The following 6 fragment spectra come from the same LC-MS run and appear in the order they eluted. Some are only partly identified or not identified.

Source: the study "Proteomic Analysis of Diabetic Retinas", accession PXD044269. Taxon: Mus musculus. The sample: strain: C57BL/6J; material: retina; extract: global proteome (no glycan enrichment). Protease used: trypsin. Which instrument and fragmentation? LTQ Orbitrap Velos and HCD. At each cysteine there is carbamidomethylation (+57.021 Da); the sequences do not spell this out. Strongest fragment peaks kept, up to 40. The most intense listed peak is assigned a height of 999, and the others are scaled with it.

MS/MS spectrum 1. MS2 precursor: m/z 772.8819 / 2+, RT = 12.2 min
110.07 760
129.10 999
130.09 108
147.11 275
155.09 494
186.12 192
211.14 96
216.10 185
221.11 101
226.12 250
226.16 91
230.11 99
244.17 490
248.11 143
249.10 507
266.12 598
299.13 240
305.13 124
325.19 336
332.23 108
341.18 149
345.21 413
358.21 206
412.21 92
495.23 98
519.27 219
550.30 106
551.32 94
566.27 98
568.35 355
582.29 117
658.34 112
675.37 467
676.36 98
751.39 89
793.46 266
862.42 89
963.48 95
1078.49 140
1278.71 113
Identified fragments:
147.11	y1 +K
332.23	y3 +GK
676.36	y6 +NTE
862.42	y8 +GE
963.48	y9 +T
1078.49	y10 +D
582.29	b5
129.10	y1-18
130.09	y1-17
658.34	y6-18
Matches:
- [Gln->pyro-Glu]-QNLKDTGENTEGKK (fairly high, 90%)
Calculated mass: 1543.7478 Da
Mass error: +0.9 ppm
Bond coverage: 6 of 13
Organism: Mus musculus
Neutral mass: 1543.749 Da

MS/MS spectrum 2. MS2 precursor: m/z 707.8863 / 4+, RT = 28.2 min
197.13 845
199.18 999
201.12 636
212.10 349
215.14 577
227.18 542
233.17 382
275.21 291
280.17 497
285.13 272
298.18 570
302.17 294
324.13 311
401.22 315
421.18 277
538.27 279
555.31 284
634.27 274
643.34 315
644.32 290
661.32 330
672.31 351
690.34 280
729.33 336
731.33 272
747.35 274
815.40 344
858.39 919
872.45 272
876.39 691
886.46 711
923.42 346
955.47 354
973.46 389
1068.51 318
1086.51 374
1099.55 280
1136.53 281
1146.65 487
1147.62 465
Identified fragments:
275.21	y2 +KK
1146.65	y10
747.35	b6
876.39	b7 +E
1086.51	b9 +PI
672.31	b5-18
729.33	b6-18
858.39	b7-18
1068.51	b9-18
215.14	a2
280.17	internal PVT-18
298.18	internal PVT
302.17	internal TVT
324.13	internal HGE
421.18	internal HGEP
Matches:
- EIYFHGEPIPVTVTVTNNTDKVVKK (low, 60%)
- none of these (low, 40%)
Neutral mass: 2827.516 Da

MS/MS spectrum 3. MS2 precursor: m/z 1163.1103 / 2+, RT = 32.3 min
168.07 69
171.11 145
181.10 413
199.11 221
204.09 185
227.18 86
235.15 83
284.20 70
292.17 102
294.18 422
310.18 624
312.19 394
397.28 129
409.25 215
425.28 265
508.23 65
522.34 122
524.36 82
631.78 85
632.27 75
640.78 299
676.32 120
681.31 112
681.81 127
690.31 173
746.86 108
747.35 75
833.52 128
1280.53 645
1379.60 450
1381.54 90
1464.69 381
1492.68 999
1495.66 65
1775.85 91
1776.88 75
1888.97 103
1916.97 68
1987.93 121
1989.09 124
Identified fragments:
310.18	y2 +YK
409.25	y3 +V
522.34	y4 +L
833.52	y7 +PTL
1280.53	b13
640.78	b13(2+)
1379.60	b14 +V
690.31	b14(2+)
1492.68	b15 +L
746.86	b15(2+)
1916.97	b19
292.17	y2-18
631.78	b13-18(2+)
632.27	b13-17(2+)
681.31	b14-18(2+)
681.81	b14-17(2+)
1888.97	a19
171.11	internal PT-28
181.10	internal PT-18
199.11	internal PT
227.18	internal LL
294.18	internal LPT-18
312.19	internal LPT
425.28	internal LPTL
Matches:
- ASNTGAGDRFSTDVLPTLLVYK (fairly high, 90%)
Calculated mass: 2324.2012 Da
Mass error: +2.1 ppm
Bond coverage: 6 of 21
Organism: Mus musculus
Neutral mass: 2324.206 Da

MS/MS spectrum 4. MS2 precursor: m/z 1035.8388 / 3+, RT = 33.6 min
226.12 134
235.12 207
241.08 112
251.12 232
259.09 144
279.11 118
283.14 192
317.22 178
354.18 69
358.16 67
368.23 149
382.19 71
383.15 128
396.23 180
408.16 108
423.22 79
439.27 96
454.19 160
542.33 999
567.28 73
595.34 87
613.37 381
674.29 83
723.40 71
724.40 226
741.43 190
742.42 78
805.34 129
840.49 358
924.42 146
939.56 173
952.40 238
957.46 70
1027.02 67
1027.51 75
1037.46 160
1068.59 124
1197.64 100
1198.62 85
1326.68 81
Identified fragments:
317.22	y3 +GIK
542.33	y5 +PQ
613.37	y6 +A
741.43	y7 +Q
840.49	y8 +V
939.56	y9 +V
1068.59	y10 +E
1197.64	y11 +E
1326.68	y12 +E
279.11	b2 +FM
408.16	b3 +E
805.34	b6 +YPH
952.40	b7 +F
724.40	y7-17
251.12	a2
226.12	internal PQ
235.12	internal PH
241.08	internal EE-18
259.09	internal EE
283.14	internal PQG
358.16	internal EEV
382.19	internal PHF
396.23	internal VQAP
Matches:
- FMEYPHFPPLSTFGGAEEEVVQAPQGIK (fairly high, 90%)
Calculated mass: 3104.4954 Da
Mass error: -0.3 ppm
Bond coverage: 13 of 27
Organism: Mus musculus
Neutral mass: 3104.495 Da

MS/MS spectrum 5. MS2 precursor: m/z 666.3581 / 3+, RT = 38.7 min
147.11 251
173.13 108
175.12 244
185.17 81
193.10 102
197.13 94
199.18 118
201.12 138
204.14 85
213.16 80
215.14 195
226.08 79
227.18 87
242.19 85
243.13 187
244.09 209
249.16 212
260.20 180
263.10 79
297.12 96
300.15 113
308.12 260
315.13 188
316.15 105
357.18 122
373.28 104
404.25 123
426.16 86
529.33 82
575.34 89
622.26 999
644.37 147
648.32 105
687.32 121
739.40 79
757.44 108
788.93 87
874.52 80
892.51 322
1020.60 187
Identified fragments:
147.11	y1 +K
260.20	y2 +L
373.28	y3 +L
575.34	y5 +SD
892.51	y8 +GFL
1020.60	y9 +K
788.93	y14(2+)
308.12	b3 +SGY
874.52	y8-18
357.18	internal NEL
Matches:
- SGYIEANELKGFLSDLLK (fairly high, 90%)
Calculated mass: 1996.0517 Da
Mass error: +0.4 ppm
Bond coverage: 8 of 17
Organism: Mus musculus
Neutral mass: 1996.052 Da

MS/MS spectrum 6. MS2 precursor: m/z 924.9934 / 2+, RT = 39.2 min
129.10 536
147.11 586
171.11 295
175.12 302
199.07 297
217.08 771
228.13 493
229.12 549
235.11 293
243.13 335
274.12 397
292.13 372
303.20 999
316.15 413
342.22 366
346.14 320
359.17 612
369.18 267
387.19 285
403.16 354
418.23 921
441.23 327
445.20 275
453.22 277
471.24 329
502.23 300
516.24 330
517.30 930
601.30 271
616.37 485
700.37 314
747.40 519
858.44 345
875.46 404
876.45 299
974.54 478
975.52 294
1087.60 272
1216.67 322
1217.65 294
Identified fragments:
147.11	y1 +K
303.20	y3 +GV
418.23	y4 +D
517.30	y5 +V
616.37	y6 +V
747.40	y7 +M
1087.60	y10 +LVQ
1216.67	y11 +E
171.11	b2 +LG
875.46	b8
974.54	b9 +V
129.10	y1-18
858.44	y8-17
516.24	b5-18
199.07	internal SE-18
217.08	internal SE
228.13	internal VQ
229.12	internal EV
235.11	internal FS
243.13	internal EL
274.12	internal GFS-18
292.13	internal GFS
316.15	internal SEV
359.17	internal VQM
Matches:
- LGFSEVELVQMVVDGVK (high, 99%)
Calculated mass: 1847.9703 Da
Mass error: +1.1 ppm
Bond coverage: 11 of 16
Organism: Mus musculus
Neutral mass: 1847.972 Da